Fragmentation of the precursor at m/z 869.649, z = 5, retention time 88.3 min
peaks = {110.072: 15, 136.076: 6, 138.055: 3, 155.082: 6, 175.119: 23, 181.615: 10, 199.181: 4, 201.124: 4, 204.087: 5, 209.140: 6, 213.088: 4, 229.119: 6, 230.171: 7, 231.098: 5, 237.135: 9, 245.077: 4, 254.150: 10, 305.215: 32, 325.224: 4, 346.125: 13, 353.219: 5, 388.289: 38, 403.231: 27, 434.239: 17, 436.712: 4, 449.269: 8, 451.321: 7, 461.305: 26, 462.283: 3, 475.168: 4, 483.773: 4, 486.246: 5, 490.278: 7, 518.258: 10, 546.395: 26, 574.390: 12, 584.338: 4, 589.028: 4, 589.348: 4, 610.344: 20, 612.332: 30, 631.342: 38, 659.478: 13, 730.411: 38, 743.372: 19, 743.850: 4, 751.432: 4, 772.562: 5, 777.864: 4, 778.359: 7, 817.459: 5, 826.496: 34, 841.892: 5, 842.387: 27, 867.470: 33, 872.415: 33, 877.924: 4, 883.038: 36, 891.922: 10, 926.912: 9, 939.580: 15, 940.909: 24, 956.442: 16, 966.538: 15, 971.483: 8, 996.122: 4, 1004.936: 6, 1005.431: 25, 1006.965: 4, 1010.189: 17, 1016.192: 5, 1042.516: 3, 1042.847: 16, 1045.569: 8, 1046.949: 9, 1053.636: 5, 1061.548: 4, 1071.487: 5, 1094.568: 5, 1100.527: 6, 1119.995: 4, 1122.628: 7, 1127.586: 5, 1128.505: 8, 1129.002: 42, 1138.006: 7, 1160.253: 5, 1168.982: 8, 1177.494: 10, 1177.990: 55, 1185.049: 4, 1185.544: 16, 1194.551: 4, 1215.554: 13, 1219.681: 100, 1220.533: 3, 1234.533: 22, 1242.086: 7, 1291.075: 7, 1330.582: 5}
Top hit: [TMTpro]-GSYMEVEDNRS[Phospho]QVETEDLILK[TMTpro]PGVVHVIDIDR 99%
Modifications: a TMTpro tag on the N-terminus, phosphorylation on S11 and a TMTpro tag on K21 | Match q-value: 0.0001 | Protein: Aquaporin-4 (Aqp4, P55088) | Measured neutral mass: 4343.209 Da | Stretches of unproven order: G1-S2, N9-E14, T15-E16, G23-V24, I30-D31
Peak assignments: 110.072 (immonium H); 136.076 (immonium Y); 155.082 (PG internal); 175.119 (y1); 201.124 (EV-CO internal); 209.140 (VH-CO internal); 213.088 (ET-H2O internal); 229.119 (EV internal); 231.098 (ET internal); 237.135 (VH internal); 245.077 (ED internal); 254.150 (PGV internal); 305.215 (cleaved tag); 346.125 (TED internal); 353.219 (PGVV internal); 403.231 (y3); 434.239 (y7(2+)); 449.269 (b2); 475.168 (ETED internal); 483.773 (y8(2+)); 490.278 (PGVVH internal); 518.258 (y4); 546.395 (LK[TMTpro] internal); 584.338 (a3); 589.028 (y13(3+)); 589.348 (PGVVHV internal); 610.344 (y11(2+)); 612.332 (b3); 631.342 (y5); 659.478 (ILK[TMTpro] internal); 730.411 (y6); 743.372 (b4); 772.562 (LILK[TMTpro] internal); 777.864 (b11-H3PO4(2+)); 778.359 (b11-H3PO4(2+) iso1); 826.496 (y12(2+)); 841.892 (b12-H3PO4(2+)); 867.470 (y7); 872.415 (b5); 883.038 (y13(2+)); 939.580 (y14(2+)); 966.538 (y8); 971.483 (b6); 996.122 (y15(2+)); 1004.936 (b14(2+)); 1042.516 (b21(3+)); 1046.949 (b15-NH3(2+)); 1053.636 (y16(2+)); 1100.527 (b7); 1122.628 (y10); 1128.505 (b17-H3PO4(2+)); 1168.982 (b17-NH3(2+)); 1177.494 (b17(2+)); 1185.049 (b18-H3PO4(2+)); 1215.554 (b8); 1219.681 (y11)

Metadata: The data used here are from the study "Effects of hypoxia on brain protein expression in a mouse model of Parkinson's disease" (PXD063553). Species sampled: Mus musculus. Substantia nigra lysed in urea/SDS EPPS buffer, reduced, alkylated, SP3 cleanup, Lys-C/trypsin digestion, TMTpro labelling and pooling; Fe-NTA phosphopeptide enrichment, flow-through for total proteome with basic reversed-phase fractionation; Orbitrap Fusion Lumos/Eclipse LC-MS/MS. Sample details: strain: C57BL/6J; material: substantia nigra; extract: phosphopeptide enrichment (Fe-NTA); method: TMTpro multiplex, Orbitrap LC-MS/MS; mixed conditions: alpha-synuclein monomer or preformed fibril injection, normoxia (21% oxygen) or hypoxia (11% oxygen). Proteins were subjected to digestion with trypsin. Fragmentation: HCD.